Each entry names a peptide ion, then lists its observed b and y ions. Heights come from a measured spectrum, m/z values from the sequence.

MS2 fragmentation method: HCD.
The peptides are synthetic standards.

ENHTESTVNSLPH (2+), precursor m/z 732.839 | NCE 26
156.077 9 [y(1)]
253.130 100 [y(2)]
366.214 4 [y(3)]
381.152 12 [b(3)]
453.246 4 [y(4)]
482.199 6 [b(4)]
550.236 2 [b(10) 2+]
567.289 6 [y(5)]
611.242 7 [b(5)]
611.297 27 [y(11) 2+]
668.318 3 [y(12) 2+]
698.274 4 [b(6)]
767.405 2 [y(7)]
854.437 13 [y(8)]
898.390 4 [b(8)]
983.479 11 [y(9)]
1012.433 4 [b(9)]
1084.527 12 [y(10)]
1099.465 6 [b(10)]
1212.549 27 [b(11)]

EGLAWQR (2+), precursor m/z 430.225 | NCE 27
175.119 16 [y(1)]
187.071 13 [b(2)]
280.651 5 [y(4) 2+]
300.155 6 [b(3)]
303.178 48 [y(2)]
489.257 100 [y(3)]
560.294 83 [y(4)]
673.378 13 [y(5)]
730.399 13 [y(6)]

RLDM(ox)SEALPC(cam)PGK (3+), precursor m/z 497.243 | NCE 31
147.113 19 [y(1)]
204.134 9 [y(2)]
266.631 4 [b(4) 2+]
270.192 6 [b(2)]
279.639 22 [y(5) 2+]
301.187 98 [y(3)]
310.147 3 [b(5) 2+]
374.668 7 [b(6) 2+]
385.219 15 [b(3)]
410.187 3 [b(7) 2+]
461.218 17 [y(4)]
532.255 26 [b(4)]
558.270 100 [y(5)]
619.287 23 [b(5)]
671.354 10 [y(6)]
742.392 19 [y(7)]
748.329 36 [b(6)]
819.367 75 [b(7)]
932.451 10 [b(8)]

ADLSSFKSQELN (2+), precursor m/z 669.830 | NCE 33
133.061 100 [y(1)]
187.071 27 [b(2)]
246.145 31 [y(2)]
300.155 24 [b(3)]
375.187 3 [y(3)]
375.195 3 [b(7) 2+]
387.187 12 [b(4)]
474.219 5 [b(5)]
503.246 3 [y(4)]
547.262 4 [b(10) 2+]
590.278 2 [y(5)]
621.288 7 [b(6)]
718.373 17 [y(6)]
749.383 5 [b(7)]
836.415 7 [b(8)]
865.441 17 [y(7)]
952.473 23 [y(8)]
964.473 12 [b(9)]
1039.505 29 [y(9)]
1093.516 43 [b(10)]
1152.589 4 [y(10)]
1206.600 5 [b(11)]

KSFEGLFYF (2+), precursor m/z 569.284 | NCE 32
166.086 100 [y(1)]
329.150 58 [y(2)]
492.245 7 [b(4)]
549.267 7 [b(5)]
662.351 46 [b(6)]
809.419 78 [b(7)]
972.483 25 [b(8)]

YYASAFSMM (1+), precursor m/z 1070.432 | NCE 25
150.058 6 [y(1)]
281.099 48 [y(2)]
327.134 64 [b(2)]
368.131 33 [y(3)]
398.171 74 [b(3)]
485.203 53 [b(4)]
515.199 53 [y(4)]
556.240 100 [b(5)]
586.236 24 [y(5)]
673.268 32 [y(6)]
703.309 97 [b(6)]
744.305 37 [y(7)]
790.341 66 [b(7)]
907.369 4 [y(8)]
921.381 49 [b(8)]

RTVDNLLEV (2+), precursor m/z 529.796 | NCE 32
118.086 18 [y(1)]
247.129 5 [y(2)]
293.651 3 [b(5) 2+]
350.193 3 [b(6) 2+]
357.224 3 [b(3)]
472.251 13 [b(4)]
586.294 57 [b(5)]
699.378 100 [b(6)]
812.462 59 [b(7)]
941.505 22 [b(8)]